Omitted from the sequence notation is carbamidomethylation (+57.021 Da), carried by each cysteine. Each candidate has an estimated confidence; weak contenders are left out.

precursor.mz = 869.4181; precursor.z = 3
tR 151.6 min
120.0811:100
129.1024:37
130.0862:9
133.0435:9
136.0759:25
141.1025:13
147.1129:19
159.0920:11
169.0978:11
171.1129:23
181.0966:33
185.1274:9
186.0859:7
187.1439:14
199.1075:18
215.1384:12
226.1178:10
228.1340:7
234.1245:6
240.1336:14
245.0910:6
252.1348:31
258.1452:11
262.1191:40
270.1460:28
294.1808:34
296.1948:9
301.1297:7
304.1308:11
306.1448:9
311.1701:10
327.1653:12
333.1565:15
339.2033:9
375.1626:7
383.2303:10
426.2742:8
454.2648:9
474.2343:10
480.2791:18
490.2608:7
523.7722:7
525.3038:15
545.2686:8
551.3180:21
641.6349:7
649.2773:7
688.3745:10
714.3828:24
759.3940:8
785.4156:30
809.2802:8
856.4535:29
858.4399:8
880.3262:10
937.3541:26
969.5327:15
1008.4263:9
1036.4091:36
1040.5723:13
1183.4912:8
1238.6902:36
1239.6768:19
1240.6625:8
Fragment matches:
ion	m/z
Imm-F	120.0811
y1-18	129.1024
y1-17	130.0862
Imm-C(cam)	133.0435
Imm-Y	136.0759
internal AP-28	141.1025
y1	147.1129
internal AP	169.0978
internal PT-28	171.1129
internal PT-18	181.0966
internal AL	185.1274
internal NA	186.0859
internal PT	199.1075
internal AGV	228.1340
internal FN-28	234.1245
b2-18	240.1336
internal APT-18	252.1348
b2	258.1452
internal FN	262.1191
internal APT	270.1460
y2	294.1808
internal AAY	306.1448
b3-18	327.1653
internal FNA	333.1565
internal PTAL	383.2303
internal PTALA	454.2648
y4	480.2791
internal PTALAA	525.3038
y5	551.3180
b12(2+)	649.2773
y6	714.3828
y7	785.4156
b7	809.2802
y8	856.4535
b8	880.3262
b9	937.3541
y9	969.5327
a10	1008.4263
b10	1036.4091
y10	1040.5723
b11	1183.4912
y12	1238.6902
Proposed peptides:
  KESSCGCAGVFNAPTALAAYASVFK, probability 99%
Chemical formula: C114H176N30O36S2
Precursor mass error: +0.8 ppm
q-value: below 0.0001
Taxon: Proteus mirabilis
Measured neutral mass: 2605.232 Da
Residues whose order the peaks leave open: K1-E2, S3-C7, P14-T15, S22-V23

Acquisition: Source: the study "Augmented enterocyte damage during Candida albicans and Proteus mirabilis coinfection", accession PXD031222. The study's record names Candida albicans and Proteus mirabilis HI4320. Pellets were bead-beaten in SDS lysis buffer; supernatants were concentrated on C4 SPE. Proteins were reduced, alkylated, acetone-precipitated and digested with trypsin/LysC. Nano-LC on a 50 cm C18 column, positive ESI, Q Exactive HF data-dependent Top15 HCD, label-free. Sample details: strain: HI4320; medium: KBM cell culture medium; treatment: none (unconditioned medium); time: 5 h. Cleaved with trypsin. Spectra were acquired on Q Exactive HF.